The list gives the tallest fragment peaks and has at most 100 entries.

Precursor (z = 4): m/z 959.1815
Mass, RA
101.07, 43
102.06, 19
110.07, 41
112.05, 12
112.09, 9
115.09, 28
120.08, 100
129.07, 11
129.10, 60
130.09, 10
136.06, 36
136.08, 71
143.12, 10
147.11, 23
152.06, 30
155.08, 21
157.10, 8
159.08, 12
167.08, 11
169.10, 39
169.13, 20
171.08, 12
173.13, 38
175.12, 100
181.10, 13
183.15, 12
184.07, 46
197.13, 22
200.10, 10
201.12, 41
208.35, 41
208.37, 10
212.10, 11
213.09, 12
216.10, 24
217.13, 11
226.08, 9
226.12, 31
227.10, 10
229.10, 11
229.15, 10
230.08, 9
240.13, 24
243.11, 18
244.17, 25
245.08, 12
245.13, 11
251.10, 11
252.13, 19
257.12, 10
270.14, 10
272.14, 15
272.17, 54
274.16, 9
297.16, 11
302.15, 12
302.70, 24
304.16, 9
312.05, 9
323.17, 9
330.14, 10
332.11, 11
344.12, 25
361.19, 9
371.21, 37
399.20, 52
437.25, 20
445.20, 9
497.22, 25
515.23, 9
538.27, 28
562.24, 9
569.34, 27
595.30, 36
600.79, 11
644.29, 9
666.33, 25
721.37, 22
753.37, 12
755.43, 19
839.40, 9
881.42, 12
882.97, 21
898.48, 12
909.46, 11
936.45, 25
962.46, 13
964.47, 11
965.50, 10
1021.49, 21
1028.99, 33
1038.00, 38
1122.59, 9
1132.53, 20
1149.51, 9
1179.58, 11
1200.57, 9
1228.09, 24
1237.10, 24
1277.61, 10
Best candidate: GASPMAFDY[Phospho]NQVPPGFPPQSQIEGAQGTQSAGPHER - possible; or GASPMAFDYNQVPPGFPPQSQIEGAQGT[Phospho]QSAGPHER - unlikely; or GAS[Phospho]PMAFDYNQVPPGFPPQSQIEGAQGTQSAGPHER - unlikely
The fragments leave the site open.
Protein match: Uncharacterized protein (NCU00541, V5IQL3)
Residues: 240-275
Taxon: Neurospora crassa
Annotated peaks under the best match:
- a2+, 101.07
- imm(E), 102.06
- imm(H), 110.07
- imm(R-NH3), 112.09
- imm(F), 120.08
- b2+, 129.07
- imm(Y), 136.08
- y1+, 175.12
- b3+, 216.10
- AGP internal, 226.12
- PPG internal, 252.13
- GAQ internal, 257.12
- PGF internal, 302.15
- y2+, 304.16
- PPGF internal, 399.20
- b6-H2O+, 497.22
- b6+, 515.23
- y4+, 538.27
- y5+, 595.30
- b7-H2O+, 644.29
- y6+, 666.33
- y7+, 753.37
- y8+, 881.42
- y9-H2O+, 964.47
- y10-H2O+, 1021.49
- y20-H2O++, 1028.99
- y20++, 1038.00
- y23-H2O++, 1179.58
- y24-H2O++, 1228.09
- y24++, 1237.10
- y13-H2O+, 1277.61

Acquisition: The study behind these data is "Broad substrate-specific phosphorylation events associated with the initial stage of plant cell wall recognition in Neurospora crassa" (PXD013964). The sample originates from Neurospora crassa. Sample details: strain: FGSC 2489; genotype: wild type; medium: Vogel's salts, pre-grown on 2% sucrose; treatment: glucomannodextrins; dose: 2 mM; time: 2 minute; extract: IMAC phosphopeptide enrichment. The peptides come from proteins digested with trypsin. The mass spectrometer used for acquisition was Q Exactive.